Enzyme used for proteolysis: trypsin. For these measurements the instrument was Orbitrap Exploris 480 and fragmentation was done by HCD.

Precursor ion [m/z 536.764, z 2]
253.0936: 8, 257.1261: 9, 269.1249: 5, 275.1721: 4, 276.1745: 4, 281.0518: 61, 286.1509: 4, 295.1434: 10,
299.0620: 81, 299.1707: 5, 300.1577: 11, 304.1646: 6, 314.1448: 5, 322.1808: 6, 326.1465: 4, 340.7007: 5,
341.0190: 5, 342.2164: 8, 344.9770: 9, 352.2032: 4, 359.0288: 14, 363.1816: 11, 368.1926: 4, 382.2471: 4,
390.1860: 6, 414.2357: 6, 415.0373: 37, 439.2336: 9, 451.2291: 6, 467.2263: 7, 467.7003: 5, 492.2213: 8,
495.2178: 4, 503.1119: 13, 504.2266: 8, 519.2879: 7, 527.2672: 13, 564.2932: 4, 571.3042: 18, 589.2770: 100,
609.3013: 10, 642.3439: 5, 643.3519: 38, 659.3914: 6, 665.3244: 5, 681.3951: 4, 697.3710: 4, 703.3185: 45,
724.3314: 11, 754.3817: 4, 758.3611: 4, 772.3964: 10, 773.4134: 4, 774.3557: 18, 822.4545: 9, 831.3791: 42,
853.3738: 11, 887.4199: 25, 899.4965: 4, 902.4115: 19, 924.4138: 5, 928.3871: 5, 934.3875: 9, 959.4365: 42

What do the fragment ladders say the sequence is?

A precursor at m/z 536.764 with charge 2+ means a neutral mass of 1071.513 Da.

y series read C-terminus first; origin at water plus a proton (19.018):
y 363.1816: +344.1638 = an unassigned stretch
y 492.2213: +129.0397 = E
y 589.2770: +97.0557 = P
y 703.3185: +114.0415 = N
y 774.3557: +71.0372 = A
y 831.3791: +57.0234 = G
y 902.4115: +71.0324 = A
y 959.4365: +57.0250 = G
What is left from the last y ion to MH+: 113.08 = L/I

Result: LGAGANPE[344.1638 Da], incomplete where a mass is shown. Mass does not tell L from I, so L stands for either.

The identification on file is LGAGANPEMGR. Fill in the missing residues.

344.1638 = MGR (calculated 344.163)
Whole peptide: calculated 1071.513 Da, measured 1071.513.

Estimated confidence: 0.99
Ions assigned:
363.1816 y3 +MGR
492.2213 y4 +E
589.2770 y5 +P
295.1434 y5(2+)
703.3185 y6 +N
774.3557 y7 +A
831.3791 y8 +G
902.4115 y9 +A
959.4365 y10 +G
299.1707 b4
352.2032 b5-H2O
467.2263 b6-NH3
257.1261 int(GAGA)
314.1448 int(AGAN)